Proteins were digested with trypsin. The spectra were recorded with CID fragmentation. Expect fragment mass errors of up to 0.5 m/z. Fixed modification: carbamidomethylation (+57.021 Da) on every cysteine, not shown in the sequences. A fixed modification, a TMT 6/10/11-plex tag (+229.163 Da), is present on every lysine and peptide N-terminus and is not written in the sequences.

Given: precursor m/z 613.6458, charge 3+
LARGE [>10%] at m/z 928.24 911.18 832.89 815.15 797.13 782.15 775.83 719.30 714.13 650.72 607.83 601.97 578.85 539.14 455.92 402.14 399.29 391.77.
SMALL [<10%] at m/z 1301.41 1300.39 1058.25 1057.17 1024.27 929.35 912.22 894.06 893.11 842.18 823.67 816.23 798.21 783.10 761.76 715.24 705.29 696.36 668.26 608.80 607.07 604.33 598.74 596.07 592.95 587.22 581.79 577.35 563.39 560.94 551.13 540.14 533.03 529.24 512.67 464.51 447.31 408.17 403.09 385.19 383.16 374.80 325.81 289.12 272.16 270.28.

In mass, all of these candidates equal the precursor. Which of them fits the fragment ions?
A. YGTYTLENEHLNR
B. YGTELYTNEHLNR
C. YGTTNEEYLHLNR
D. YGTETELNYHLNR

A: YGTYTLENEHLNR. b and y ion matches: 21 for A, 13 for B, 12 for C and 12 for D.

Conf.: confident
What each peak is: 289.12 -> y2; 402.14 -> y3; 539.14 -> y4; 668.26 -> y5; 782.15 -> y6; 391.77 -> y6++; 911.18 -> y7; 1024.27 -> y8; 512.67 -> y8++; 551.13 -> b3; 714.13 -> b4; 815.15 -> b5; 928.24 -> b6; 1057.17 -> b7; 529.24 -> b7++; 1300.39 -> b9; 650.72 -> b9++; 719.30 -> b10++; 775.83 -> b11++; 832.89 -> b12++; 533.03 -> b3-H2O; 797.13 -> b5-H2O; 607.83 -> precursor-H2O+++; 403.09 -> y3 13C; 540.14 -> y4 13C; 715.24 -> b4 13C; 783.10 -> y6 13C; 798.21 -> b5-H2O 13C; 816.23 -> b5 13C; 912.22 -> y7 13C; 929.35 -> b6 13C; 1058.25 -> b7 13C; 1301.41 -> b9 13C